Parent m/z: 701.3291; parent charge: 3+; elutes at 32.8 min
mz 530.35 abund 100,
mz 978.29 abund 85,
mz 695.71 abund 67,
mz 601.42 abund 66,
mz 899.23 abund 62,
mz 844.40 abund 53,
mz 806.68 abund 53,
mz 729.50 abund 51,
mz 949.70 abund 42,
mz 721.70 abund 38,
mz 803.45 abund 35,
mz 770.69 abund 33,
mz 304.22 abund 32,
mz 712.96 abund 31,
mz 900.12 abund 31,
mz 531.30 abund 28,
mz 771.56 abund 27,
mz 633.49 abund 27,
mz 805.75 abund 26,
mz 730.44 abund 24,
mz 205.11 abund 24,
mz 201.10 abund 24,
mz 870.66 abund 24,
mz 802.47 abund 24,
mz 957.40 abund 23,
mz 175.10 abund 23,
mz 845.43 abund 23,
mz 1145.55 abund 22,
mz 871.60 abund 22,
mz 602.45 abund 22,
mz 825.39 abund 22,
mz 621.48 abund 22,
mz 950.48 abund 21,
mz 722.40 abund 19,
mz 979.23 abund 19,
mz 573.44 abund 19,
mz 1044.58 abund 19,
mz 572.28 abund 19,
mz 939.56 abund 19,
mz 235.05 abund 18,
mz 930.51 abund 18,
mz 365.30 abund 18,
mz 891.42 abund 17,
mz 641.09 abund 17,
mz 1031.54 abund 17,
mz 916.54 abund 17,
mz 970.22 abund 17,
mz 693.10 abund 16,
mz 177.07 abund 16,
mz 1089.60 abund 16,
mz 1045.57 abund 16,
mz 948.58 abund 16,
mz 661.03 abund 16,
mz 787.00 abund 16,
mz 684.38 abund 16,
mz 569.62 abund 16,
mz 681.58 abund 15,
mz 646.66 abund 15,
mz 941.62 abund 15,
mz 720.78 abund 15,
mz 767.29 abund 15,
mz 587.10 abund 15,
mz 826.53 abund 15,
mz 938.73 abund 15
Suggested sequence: FGTGEAVAFENIDKAPEER plus a sodium ion in place of a proton (+21.982 Da), site not determined
Assignment confidence: probable
Measured neutral mass: 2100.965 Da
Peak annotations:
mz 530.35 abund 100 = y(4),
mz 978.29 abund 85 = y(18)++,
mz 695.71 abund 67 = precursor-H2O+++,
mz 601.42 abund 66 = y(5),
mz 899.23 abund 62 = y(16)++,
mz 844.40 abund 53 = y(7),
mz 806.68 abund 53 = ?,
mz 729.50 abund 51 = y(6),
mz 949.70 abund 42 = y(17)++,
mz 721.70 abund 38 = ?,
mz 803.45 abund 35 = ?,
mz 770.69 abund 33 = y(13)++,
mz 304.22 abund 32 = y(2),
mz 712.96 abund 31 = ?,
mz 900.12 abund 31 = ?,
mz 531.30 abund 28 = y(4) M+1,
mz 771.56 abund 27 = ?,
mz 633.49 abund 27 = y(17)+++,
mz 805.75 abund 26 = ?,
mz 730.44 abund 24 = y(6) M+1,
mz 205.11 abund 24 = b(2),
mz 201.10 abund 24 = ?,
mz 870.66 abund 24 = y(15)++,
mz 802.47 abund 24 = ?,
mz 957.40 abund 23 = y(8),
mz 175.10 abund 23 = y(1),
mz 845.43 abund 23 = y(7) M+1,
mz 1145.55 abund 22 = b(11),
mz 871.60 abund 22 = ?,
mz 602.45 abund 22 = y(5) M+1,
mz 825.39 abund 22 = ?,
mz 621.48 abund 22 = ?,
mz 950.48 abund 21 = ?,
mz 722.40 abund 19 = ?,
mz 979.23 abund 19 = ?,
mz 573.44 abund 19 = b(11)++,
mz 1044.58 abund 19 = ?,
mz 572.28 abund 19 = ?,
mz 939.56 abund 19 = y(8)-H2O,
mz 235.05 abund 18 = ?,
mz 930.51 abund 18 = ?,
mz 365.30 abund 18 = y(6)++,
mz 891.42 abund 17 = ?,
mz 641.09 abund 17 = ?,
mz 1031.54 abund 17 = b(10),
mz 916.54 abund 17 = ?,
mz 970.22 abund 17 = ?,
mz 693.10 abund 16 = ?,
mz 177.07 abund 16 = a(2),
mz 1089.60 abund 16 = ?,
mz 1045.57 abund 16 = ?,
mz 948.58 abund 16 = ?,
mz 661.03 abund 16 = ?,
mz 787.00 abund 16 = b(15)++,
mz 684.38 abund 16 = ?,
mz 569.62 abund 16 = ?,
mz 681.58 abund 15 = ?,
mz 646.66 abund 15 = ?,
mz 941.62 abund 15 = ?,
mz 720.78 abund 15 = y(12)++,
mz 767.29 abund 15 = ?,
mz 587.10 abund 15 = ?,
mz 826.53 abund 15 = ?,
mz 938.73 abund 15 = ?

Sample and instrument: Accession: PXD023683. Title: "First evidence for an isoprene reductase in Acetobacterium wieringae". Protease for the digest: trypsin. Run on Orbitrap Fusion Lumos, fragmented with HCD. Fragment tolerance: 0.5 m/z.